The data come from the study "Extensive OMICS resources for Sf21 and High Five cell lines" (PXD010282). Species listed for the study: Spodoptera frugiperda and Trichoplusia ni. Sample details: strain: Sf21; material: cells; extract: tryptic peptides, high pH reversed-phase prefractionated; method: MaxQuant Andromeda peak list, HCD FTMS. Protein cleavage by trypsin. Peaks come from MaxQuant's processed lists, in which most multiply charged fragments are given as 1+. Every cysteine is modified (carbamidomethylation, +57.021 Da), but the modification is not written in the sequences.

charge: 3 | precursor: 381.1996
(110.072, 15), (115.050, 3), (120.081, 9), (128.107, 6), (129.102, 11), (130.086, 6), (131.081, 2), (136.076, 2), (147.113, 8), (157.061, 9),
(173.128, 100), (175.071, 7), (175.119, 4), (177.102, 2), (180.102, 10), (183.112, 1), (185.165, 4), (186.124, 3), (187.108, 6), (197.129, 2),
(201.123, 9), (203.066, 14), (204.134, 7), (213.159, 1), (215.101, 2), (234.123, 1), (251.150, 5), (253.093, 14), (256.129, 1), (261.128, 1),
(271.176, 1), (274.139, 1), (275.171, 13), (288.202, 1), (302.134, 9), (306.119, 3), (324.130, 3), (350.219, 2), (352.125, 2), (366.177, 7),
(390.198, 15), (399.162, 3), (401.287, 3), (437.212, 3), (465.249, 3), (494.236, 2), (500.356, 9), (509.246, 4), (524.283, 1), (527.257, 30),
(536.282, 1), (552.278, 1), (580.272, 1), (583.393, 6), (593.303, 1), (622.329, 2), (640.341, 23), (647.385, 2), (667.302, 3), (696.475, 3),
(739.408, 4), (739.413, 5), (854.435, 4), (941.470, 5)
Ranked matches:
- SLSDVLHDAGK, probability 99%
PTMs: none | Elemental formula: C48H80N14O18 | Precursor error: -0.5 ppm | Share of listed intensity explained: 76% | Bonds covered: 9 of 10 | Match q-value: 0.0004 | Measured neutral mass: 1140.577 Da | Stretches of unproven order: S1-L2
Fragment matches: 110.072 is immonium H; 129.102 is y1-H2O; 130.086 is y1-NH3; 147.113 is y1; 173.128 is a2; 175.071 is SD-CO internal; 183.112 is b2-H2O; 185.165 is VL-CO internal; 186.124 is y2-H2O; 187.108 is y2-NH3; 201.123 is b2; 203.066 is SD internal; 204.134 is y2; 213.159 is VL internal; 215.101 is DV internal; 251.150 is LH internal; 253.093 is HD internal; 275.171 is y3; 302.134 is SDV internal; 324.130 is HDA internal; 350.219 is VLH internal; 366.177 is LHD internal; 390.198 is y4; 437.212 is LHDA internal; 509.246 is y5-H2O; 527.257 is y5; 622.329 is y6-H2O; 640.341 is y6; 739.408 is y7; 854.435 is y8; 941.470 is y9